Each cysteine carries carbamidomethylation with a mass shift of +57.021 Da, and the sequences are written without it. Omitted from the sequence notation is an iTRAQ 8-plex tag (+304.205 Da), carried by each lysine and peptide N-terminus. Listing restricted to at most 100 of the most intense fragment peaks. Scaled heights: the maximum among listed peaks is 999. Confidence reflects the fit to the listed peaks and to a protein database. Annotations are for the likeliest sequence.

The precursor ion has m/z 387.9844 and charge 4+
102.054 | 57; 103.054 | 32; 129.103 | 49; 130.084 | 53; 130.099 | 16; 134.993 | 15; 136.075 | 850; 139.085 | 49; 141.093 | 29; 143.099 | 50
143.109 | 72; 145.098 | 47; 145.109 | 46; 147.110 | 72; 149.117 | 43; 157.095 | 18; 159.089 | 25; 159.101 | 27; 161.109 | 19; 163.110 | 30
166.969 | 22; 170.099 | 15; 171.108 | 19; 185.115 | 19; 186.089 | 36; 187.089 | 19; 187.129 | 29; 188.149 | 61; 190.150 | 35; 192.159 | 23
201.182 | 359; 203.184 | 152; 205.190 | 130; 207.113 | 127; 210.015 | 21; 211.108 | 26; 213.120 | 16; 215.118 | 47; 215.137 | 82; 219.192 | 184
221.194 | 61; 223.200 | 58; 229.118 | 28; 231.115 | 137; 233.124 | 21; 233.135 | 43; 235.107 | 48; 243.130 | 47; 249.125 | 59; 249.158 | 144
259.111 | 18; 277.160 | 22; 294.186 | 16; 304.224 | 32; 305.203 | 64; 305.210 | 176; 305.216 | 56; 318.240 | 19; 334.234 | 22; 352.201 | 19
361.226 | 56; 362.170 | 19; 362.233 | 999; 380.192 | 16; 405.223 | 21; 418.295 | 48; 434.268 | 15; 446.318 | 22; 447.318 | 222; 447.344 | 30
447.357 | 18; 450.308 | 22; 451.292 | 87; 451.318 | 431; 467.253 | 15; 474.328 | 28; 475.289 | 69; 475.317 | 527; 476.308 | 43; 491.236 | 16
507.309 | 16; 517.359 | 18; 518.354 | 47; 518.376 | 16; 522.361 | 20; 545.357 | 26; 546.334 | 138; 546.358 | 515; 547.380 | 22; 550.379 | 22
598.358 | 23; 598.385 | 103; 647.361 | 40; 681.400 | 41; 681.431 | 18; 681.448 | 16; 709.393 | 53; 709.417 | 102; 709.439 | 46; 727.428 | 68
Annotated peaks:
y1: 451.318
y2: 598.385
y3: 727.428
b1: 362.233
b2: 475.317
b3: 546.358
b4: 709.417
a1: 334.234
a2: 447.318
a3: 518.354
internal AY-28: 207.113
internal AY: 235.107
E immonium: 102.054
Y immonium: 136.075
whole tag: 305.210
Peptide: GIAYIEFK 0.99
Formula: C60[13C]14H117N15[15N]2O18
Monoisotopic mass: 1547.9173 Da
Precursor error: -5.7 ppm
Explained intensity: 53%
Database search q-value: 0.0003
From protein: Nucleolin (NCL, A0ABI7ZIZ4)
Stretches of unproven order: none

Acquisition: Source organism: Felis catus. The sample: time: 7 days post-infection. Proteins were proteolysed with trypsin. Data acquired on TripleTOF 5600.